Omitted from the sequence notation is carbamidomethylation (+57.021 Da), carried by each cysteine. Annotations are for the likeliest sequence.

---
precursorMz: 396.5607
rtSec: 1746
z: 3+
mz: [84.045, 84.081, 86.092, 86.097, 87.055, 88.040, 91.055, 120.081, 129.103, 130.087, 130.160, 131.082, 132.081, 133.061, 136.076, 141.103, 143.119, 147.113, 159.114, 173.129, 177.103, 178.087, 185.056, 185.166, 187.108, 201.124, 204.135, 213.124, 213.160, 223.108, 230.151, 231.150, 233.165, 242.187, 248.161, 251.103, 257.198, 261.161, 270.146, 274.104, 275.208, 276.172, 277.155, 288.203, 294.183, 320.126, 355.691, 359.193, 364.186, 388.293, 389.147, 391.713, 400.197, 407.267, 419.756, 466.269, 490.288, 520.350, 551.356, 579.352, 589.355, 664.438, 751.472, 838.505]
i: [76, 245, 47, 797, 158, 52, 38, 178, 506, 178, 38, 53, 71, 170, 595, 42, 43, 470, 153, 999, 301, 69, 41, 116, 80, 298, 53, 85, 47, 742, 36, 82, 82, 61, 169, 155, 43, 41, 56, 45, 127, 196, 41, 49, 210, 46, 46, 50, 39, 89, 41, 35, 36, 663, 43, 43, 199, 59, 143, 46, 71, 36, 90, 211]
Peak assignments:
  84.081 imm(K-NH3)
  86.097 imm(L/I)
  129.103 y1-H2O+
  130.087 y1-NH3+
  136.076 imm(Y)
  147.113 y1+
  159.114 a2+
  187.108 b2+
  257.198 y2-H2O+
  275.208 y2+
  364.186 SIY internal
  388.293 y3+
  419.756 y7++
  551.356 y4+
  664.438 y5+
  751.472 y6+
  838.505 y7+
Putative peptide: VSYSSIYLKK
Confidence: 99%
Chemical formula: C56H90N12O16
Share of listed intensity explained: 38%

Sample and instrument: Conditions of this sample: organism: Arabidopsis thaliana; strain: Columbia; material: submerged culture medium; genotype: wild type; medium: B5 liquid medium with 1% sucrose; extract: Lys-C/trypsin digest. The digest was prepared with trypsin. Spectra from Q Exactive, fragmentation method HCD.